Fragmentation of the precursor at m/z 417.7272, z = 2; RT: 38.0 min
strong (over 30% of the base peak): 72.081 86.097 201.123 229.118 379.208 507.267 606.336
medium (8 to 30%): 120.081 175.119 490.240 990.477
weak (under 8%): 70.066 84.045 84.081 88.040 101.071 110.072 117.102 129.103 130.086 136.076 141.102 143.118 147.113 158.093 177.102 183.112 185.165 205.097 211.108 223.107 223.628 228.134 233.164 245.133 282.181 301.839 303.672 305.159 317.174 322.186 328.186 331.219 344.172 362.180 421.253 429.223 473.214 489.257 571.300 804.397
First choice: DLVQGFR
Estimated confidence: 99%
Chemical formula: C37H59N11O11
Monoisotopic mass: 833.4396 Da
Mass error: +0.4 ppm
Cleavages seen: 5 of 6
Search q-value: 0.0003
Organism: Sordaria macrospora
Residues whose order the peaks leave open: D1-L2
Fragment assignments: imm(V) at 72.081, imm(Q-NH3) at 84.045, imm(L/I) at 86.097, a1 at 88.040, imm(Q) at 101.071, imm(F) at 120.081, y1-NH3 at 158.093, y1 at 175.119, int GF-CO at 177.102, a2 at 201.123, int GF at 205.097, b2-H2O at 211.108, int VQ at 228.134, b2 at 229.118, y5(2+) at 303.672, y2-NH3 at 305.159, y2 at 322.186, b3 at 328.186, y3-NH3 at 362.180, y3 at 379.208, y4-H2O at 489.257, y4-NH3 at 490.240, y4 at 507.267, y5 at 606.336

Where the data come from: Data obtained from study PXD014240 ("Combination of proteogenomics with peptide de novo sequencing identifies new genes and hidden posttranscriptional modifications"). Sample from Sordaria macrospora. Proteins were digested with trypsin.